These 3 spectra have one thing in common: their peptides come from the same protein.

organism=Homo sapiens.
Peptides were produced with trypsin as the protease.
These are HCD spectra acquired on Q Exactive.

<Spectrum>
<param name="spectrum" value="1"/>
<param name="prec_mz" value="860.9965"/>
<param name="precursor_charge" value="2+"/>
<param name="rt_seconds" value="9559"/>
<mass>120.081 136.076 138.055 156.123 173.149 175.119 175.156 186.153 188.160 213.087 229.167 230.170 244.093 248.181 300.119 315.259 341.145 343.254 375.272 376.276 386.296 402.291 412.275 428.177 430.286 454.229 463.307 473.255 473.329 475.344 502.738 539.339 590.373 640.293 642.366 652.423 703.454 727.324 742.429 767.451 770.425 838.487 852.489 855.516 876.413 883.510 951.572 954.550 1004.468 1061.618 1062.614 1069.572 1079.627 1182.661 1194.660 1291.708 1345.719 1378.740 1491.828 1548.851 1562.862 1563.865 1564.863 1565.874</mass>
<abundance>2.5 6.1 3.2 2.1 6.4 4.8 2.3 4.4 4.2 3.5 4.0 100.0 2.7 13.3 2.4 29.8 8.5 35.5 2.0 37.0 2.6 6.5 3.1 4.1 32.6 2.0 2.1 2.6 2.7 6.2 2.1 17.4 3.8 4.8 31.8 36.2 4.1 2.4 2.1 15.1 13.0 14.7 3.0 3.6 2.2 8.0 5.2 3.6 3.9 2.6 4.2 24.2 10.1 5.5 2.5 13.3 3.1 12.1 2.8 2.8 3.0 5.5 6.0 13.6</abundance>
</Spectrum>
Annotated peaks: 136.076 Imm-Y, 213.087 int. PD, 230.170 tag ion, 244.093 int. DQ, 300.119 int. SPD, 315.259 a1, 341.145 int. PDQ, 343.254 b1, 376.276 y1, 402.291 a2, 412.275 b2-H2O, 428.177 int. SPDQ, 430.286 b2, 454.229 int. PDQL, 539.339 y2, 640.293 int. PDQLAD, 642.366 b4, 652.423 y3, 742.429 a5, 767.451 y4, 770.425 b5, 838.487 y5, 852.489 parent-NH3(2+), 855.516 a6, 883.510 b6, 951.572 y6, 954.550 b7, 1061.618 y7-H2O, 1069.572 b8, 1079.627 y7, 1182.661 b9, 1194.660 y8, 1291.708 y9, 1345.719 b10, 1378.740 y10
Putative IDs: {"[+229.1629]-ISPDQLADLYK[+229.1629]": "99%"}

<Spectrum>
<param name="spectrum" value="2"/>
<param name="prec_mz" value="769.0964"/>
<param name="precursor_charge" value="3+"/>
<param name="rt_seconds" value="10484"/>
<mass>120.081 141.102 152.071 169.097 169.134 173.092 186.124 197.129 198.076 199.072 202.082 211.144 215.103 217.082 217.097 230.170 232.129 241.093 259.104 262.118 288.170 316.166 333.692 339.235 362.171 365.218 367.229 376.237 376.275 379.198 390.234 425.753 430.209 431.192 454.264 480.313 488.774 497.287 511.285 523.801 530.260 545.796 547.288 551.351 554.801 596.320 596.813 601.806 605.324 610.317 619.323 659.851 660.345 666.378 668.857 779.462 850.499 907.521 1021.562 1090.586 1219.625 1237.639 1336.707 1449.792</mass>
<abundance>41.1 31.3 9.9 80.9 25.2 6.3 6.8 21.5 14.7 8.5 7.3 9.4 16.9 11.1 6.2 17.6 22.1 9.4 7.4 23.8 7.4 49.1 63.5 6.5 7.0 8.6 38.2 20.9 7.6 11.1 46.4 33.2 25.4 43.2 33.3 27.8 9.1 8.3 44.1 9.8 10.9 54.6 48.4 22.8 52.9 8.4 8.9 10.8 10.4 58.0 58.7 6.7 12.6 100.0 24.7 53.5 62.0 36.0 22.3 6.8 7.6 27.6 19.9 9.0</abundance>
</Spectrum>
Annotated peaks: 120.081 Imm-F, 141.102 int. PA-CO, 169.097 int. PA, 169.134 int. PV-CO, 197.129 int. PV, 199.072 int. SE-H2O, 202.082 int. NS, 211.144 int. LP, 215.103 y2-NH3, 217.082 int. SE, 230.170 tag ion, 232.129 y2, 241.093 int. GNS-H2O, 259.104 int. GNS, 262.118 int. FN, 316.166 int. PAF, 333.692 b4(2+), 339.235 a1, 362.171 y3-NH3, 365.218 int. PVPA, 367.229 b1, 379.198 y3, 390.234 b5(2+), 425.753 b6(2+), 430.209 int. PAFN, 454.264 b7(2+), 480.313 b2, 511.285 b8(2+), 530.260 y5-NH3, 545.796 b9-H2O(2+), 547.288 y5, 551.351 b3, 554.801 b9(2+), 610.317 b10-H2O(2+), 619.323 b10(2+), 659.851 b11-H2O(2+), 660.345 b11-NH3(2+), 666.378 b4, 668.857 b11(2+), 779.462 b5, 850.499 b6, 907.521 b7, 1021.562 b8, 1090.586 b9-H2O, 1219.625 b10-H2O, 1237.639 b10, 1336.707 b11, 1449.792 b12
Putative IDs: {"[+229.1629]-HIADLAGNSEVILPVPAFNV": "99%"}

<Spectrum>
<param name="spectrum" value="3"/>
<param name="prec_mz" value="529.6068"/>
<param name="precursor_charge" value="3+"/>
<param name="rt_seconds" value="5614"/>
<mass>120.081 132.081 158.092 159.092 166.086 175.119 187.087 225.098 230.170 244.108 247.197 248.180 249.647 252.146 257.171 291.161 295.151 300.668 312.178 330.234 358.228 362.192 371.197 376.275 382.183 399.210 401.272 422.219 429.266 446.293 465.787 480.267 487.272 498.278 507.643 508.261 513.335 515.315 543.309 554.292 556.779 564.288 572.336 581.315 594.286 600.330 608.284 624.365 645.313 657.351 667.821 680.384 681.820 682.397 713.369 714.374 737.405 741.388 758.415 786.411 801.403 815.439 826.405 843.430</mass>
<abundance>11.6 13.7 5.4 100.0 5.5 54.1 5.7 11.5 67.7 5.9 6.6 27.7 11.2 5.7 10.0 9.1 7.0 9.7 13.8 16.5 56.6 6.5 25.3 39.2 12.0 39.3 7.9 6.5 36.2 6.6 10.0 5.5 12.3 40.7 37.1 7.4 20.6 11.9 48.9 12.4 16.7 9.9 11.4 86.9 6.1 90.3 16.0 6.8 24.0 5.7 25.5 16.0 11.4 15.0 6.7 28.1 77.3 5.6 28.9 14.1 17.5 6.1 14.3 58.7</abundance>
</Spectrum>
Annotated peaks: 158.092 y1-NH3, 159.092 Imm-W, 175.119 y1, 225.098 int. SH, 230.170 tag ion, 244.108 int. GW, 295.151 y2-NH3, 312.178 y2, 330.234 a1, 358.228 b1, 382.183 y3-NH3, 399.210 y3, 401.272 a2, 429.266 b2, 480.267 y4-H2O, 498.278 y4, 515.315 a3, 543.309 b3, 572.336 a4, 581.315 y5-CH4SO, 600.330 b4, 645.313 y5, 680.384 y6-CH4SO, 737.405 y7-CH4SO, 758.415 a5, 786.411 b5, 801.403 y7, 815.439 a6, 826.405 b6-NH3, 843.430 b6
Putative IDs: {"[+229.1629]-QANGWGVM[+15.9949]VSHR": "99%"}

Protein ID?
Alpha-enolase (ENO1, P06733).

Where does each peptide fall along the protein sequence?
HIADLAGNSEVILPVPAFNV (133-152), ISPDQLADLYK (271-281), QANGWGVMVSHR (361-372).

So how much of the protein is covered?
Coverage 10% (43/434 residues).